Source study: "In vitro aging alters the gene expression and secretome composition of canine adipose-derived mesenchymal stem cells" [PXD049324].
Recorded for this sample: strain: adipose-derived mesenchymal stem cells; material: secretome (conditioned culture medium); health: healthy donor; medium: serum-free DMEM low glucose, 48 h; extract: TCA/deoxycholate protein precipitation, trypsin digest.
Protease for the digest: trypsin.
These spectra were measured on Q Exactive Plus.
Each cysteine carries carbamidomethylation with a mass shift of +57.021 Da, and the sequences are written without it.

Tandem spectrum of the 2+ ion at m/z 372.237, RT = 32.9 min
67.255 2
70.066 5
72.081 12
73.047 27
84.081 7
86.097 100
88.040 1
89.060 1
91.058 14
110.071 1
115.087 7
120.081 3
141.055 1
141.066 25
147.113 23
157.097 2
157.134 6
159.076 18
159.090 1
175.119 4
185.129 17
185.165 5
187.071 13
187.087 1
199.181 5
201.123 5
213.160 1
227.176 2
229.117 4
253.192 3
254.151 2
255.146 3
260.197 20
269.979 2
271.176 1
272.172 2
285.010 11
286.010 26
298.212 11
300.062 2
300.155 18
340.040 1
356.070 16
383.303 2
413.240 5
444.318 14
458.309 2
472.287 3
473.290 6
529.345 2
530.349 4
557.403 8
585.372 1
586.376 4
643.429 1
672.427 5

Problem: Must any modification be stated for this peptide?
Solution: No, nothing to report.

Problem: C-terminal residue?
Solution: It is lysine (K).

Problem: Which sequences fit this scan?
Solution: ADIALIK (0.90)

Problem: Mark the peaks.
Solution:
m/z 84.081: K-NH3 immonium
m/z 86.097: L/I immonium
m/z 88.040: D immonium
m/z 147.113: y1+
m/z 157.134: IA-CO internal
m/z 159.076: a2+
m/z 185.129: IA internal
m/z 187.071: b2+
m/z 199.181: LI-CO internal
m/z 201.123: DI-CO internal
m/z 227.176: LI internal
m/z 229.117: DI internal
m/z 260.197: y2+
m/z 298.212: IAL internal
m/z 300.155: b3+
m/z 413.240: DIAL internal
m/z 444.318: y4+
m/z 557.403: y5+
m/z 672.427: y6+

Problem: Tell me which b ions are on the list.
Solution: b2 and b3.

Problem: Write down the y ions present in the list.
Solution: y1, y2, y4, y5 and y6.

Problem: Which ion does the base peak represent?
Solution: Assignment for m/z 86.097: L/I immonium, i.e. the immonium ion of leucine or isoleucine.

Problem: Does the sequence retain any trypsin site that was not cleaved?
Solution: No missed sites.